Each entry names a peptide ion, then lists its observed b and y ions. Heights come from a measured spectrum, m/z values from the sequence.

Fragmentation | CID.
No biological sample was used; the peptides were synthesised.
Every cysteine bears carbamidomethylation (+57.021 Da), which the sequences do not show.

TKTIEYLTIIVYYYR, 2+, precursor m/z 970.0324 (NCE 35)
331.198 | 2 [b3]
338.182 | 4 [y2]
425.239 | 2 [b7^2+]
444.282 | 5 [b4]
495.276 | 2 [y7^2+]
501.246 | 16 [y3]
532.305 | 1 [b9^2+]
573.324 | 13 [b5]
602.342 | 4 [y9^2+]
638.382 | 1 [b11^2+]
664.309 | 46 [y4]
736.388 | 16 [b6]
748.395 | 6 [y11^2+]
763.377 | 51 [y5]
801.445 | 7 [b13^2+]
804.937 | 14 [y12^2+]
849.472 | 38 [b7]
855.461 | 16 [y13^2+]
876.461 | 100 [y6]
882.977 | 7 [b14^2+]
919.509 | 13 [y14^2+]
950.519 | 28 [b8]
989.545 | 39 [y7]
1063.603 | 46 [b9]
1090.593 | 79 [y8]
1176.688 | 32 [b10]
1203.677 | 50 [y9]
1275.756 | 27 [b11]
1366.741 | 64 [y10]
1438.819 | 18 [b12]
1495.783 | 37 [y11]
1601.883 | 9 [b13]
1608.867 | 21 [y12]
1709.915 | 37 [y13]
1764.946 | 5 [b14]

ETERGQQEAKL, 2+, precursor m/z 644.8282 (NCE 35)
260.197 | 16 [y2]
331.234 | 12 [y3]
360.140 | 1 [b3]
387.211 | 1 [y7^2+]
415.194 | 2 [b7^2+]
460.277 | 4 [y4]
465.262 | 15 [y8^2+]
479.715 | 2 [b8^2+]
515.233 | 4 [b9^2+]
516.241 | 4 [b4]
529.783 | 1 [y9^2+]
573.263 | 10 [b5]
579.281 | 30 [b10^2+]
580.307 | 38 [y10^2+]
588.335 | 38 [y5]
701.321 | 13 [b6]
773.415 | 3 [y7]
829.380 | 24 [b7]
929.516 | 1 [y8]
958.422 | 61 [b8]
1029.460 | 100 [b9]
1058.559 | 1 [y9]
1157.555 | 2 [b10]
1159.607 | 2 [y10]

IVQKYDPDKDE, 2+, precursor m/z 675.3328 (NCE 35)
213.160 | 4 [b2]
263.087 | 2 [y2]
302.135 | 1 [y5^2+]
341.218 | 13 [b3]
359.648 | 1 [y6^2+]
374.205 | 1 [b6^2+]
391.182 | 10 [y3]
422.732 | 1 [b7^2+]
469.313 | 4 [b4]
505.227 | 1 [y8^2+]
506.209 | 2 [y4]
603.262 | 100 [y5]
632.377 | 8 [b5]
718.289 | 9 [y6]
747.404 | 92 [b6]
844.456 | 2 [b7]
881.352 | 18 [y7]
959.483 | 14 [b8]
1009.447 | 14 [y8]
1087.578 | 6 [b9]
1137.506 | 9 [y9]
1202.605 | 1 [b10]
1236.574 | 1 [y10]

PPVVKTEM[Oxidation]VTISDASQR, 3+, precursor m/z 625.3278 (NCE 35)
175.119 | 1 [y1]
195.113 | 1 [b2]
231.127 | 1 [y4^2+]
261.176 | 1 [b5^2+]
294.181 | 3 [b3]
303.178 | 1 [y2]
332.156 | 2 [y6^2+]
376.221 | 2 [b7^2+]
388.698 | 1 [y7^2+]
390.210 | 9 [y3]
393.250 | 10 [b4]
439.222 | 1 [y8^2+]
449.739 | 5 [b8^2+]
461.247 | 39 [y4]
488.757 | 3 [y9^2+]
499.273 | 9 [b9^2+]
521.345 | 6 [b5]
549.797 | 19 [b10^2+]
562.274 | 7 [y10^2+]
576.274 | 26 [y5]
606.339 | 34 [b11^2+]
649.855 | 2 [b12^2+]
663.306 | 100 [y6]
677.319 | 1 [y12^2+]
707.368 | 35 [b13^2+]
741.367 | 7 [y13^2+]
742.887 | 3 [b14^2+]
751.435 | 5 [b7]
776.390 | 46 [y7]
786.403 | 2 [b15^2+]
790.901 | 11 [y14^2+]
840.435 | 15 [y15^2+]
850.432 | 4 [b16^2+]
877.437 | 37 [y8]
888.962 | 40 [y16^2+]
898.470 | 1 [b8]
976.506 | 9 [y9]
997.539 | 5 [b9]
1123.541 | 2 [y10]
1211.670 | 1 [b11]
1252.584 | 1 [y11]
1298.702 | 1 [b12]
1353.631 | 1 [y12]